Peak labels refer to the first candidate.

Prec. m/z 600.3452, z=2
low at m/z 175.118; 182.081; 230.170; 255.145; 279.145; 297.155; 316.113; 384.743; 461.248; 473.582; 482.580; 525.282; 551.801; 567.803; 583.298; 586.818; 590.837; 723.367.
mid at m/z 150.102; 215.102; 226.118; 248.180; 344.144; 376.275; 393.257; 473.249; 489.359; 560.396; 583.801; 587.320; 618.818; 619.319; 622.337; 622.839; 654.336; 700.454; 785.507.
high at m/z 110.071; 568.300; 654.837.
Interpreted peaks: b2 = 215.102, whole tag = 230.170, b3 = 344.144, y1 = 376.275, y5-NH3^2 = 384.743, y5^2 = 393.257, y2 = 489.359, y3 = 560.396, y5 = 785.507
ID: VDEAPQAIK(+229.16) (confidence 99%)
Formula: C50[13C]4H91N12[15N]O17
Calculated monoisotopic mass: 1198.6760 Da
Error: -0.2 ppm
Share of listed intensity explained: 20%
Source protein: Large ribosomal subunit protein bL12 (rplL, A0A6P1ZGX8)
Location: 97-105
Neutral mass: 1198.676 Da

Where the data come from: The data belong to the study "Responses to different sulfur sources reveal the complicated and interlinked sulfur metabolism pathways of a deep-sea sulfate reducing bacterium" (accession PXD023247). Sample origin: Oceanidesulfovibrio marinus. Proteolysis: trypsin. MS instrument: Q Exactive Plus | fragmentation: HCD.